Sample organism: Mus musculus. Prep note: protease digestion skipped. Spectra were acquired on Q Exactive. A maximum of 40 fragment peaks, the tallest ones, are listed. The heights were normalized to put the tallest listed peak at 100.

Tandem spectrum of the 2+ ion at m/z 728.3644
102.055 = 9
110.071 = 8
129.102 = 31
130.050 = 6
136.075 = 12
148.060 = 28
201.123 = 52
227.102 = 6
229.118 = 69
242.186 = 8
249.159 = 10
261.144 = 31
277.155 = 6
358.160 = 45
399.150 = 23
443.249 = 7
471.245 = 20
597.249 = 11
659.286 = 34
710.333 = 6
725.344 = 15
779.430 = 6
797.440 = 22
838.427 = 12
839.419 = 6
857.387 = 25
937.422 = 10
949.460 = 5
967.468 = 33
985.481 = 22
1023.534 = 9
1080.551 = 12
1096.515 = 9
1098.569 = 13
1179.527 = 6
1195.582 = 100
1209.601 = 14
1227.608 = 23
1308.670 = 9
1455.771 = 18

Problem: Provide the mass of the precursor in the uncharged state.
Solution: Mass (neutral) 1454.714 Da, computed as (m/z − 1.00728) × 2.

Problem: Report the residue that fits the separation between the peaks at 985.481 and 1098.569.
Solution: A residue mass of 113.084, that of leucine or isoleucine (L/I), matches the observed gap of 113.088.

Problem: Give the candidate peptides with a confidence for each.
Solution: VEELKPTPEGDLE
Reliability: secure

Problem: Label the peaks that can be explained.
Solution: 1195.582: b11; 229.118: b2; 201.123: a2; 358.160: b3; 659.286: y6; 967.468: y9-H2O; 261.144: y2; 148.060: y1; 857.387: y8; 399.150: int(PEGD); 1227.608: y11; 985.481: y9; 797.440: b7; 471.245: b4; 1209.601: y11-H2O; 1098.569: y10; 1080.551: b10; 597.249: int(PTPEGD); 102.055: Imm-E; 1023.534: b9; 1308.670: b12; 242.186: int(LK); 443.249: a4; 227.102: int(PE); 779.430: b7-H2O; 130.050: y1-H2O

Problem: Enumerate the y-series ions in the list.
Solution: y1, y2, y6, y8, y9, y10 and y11.

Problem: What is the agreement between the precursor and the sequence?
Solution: m/z (calc) = 728.3643; error = +0.1 ppm.

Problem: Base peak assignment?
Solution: The identity of the m/z 1195.582 peak is b11: the first 11 residues (VEELKPTPEGD), charge 1+.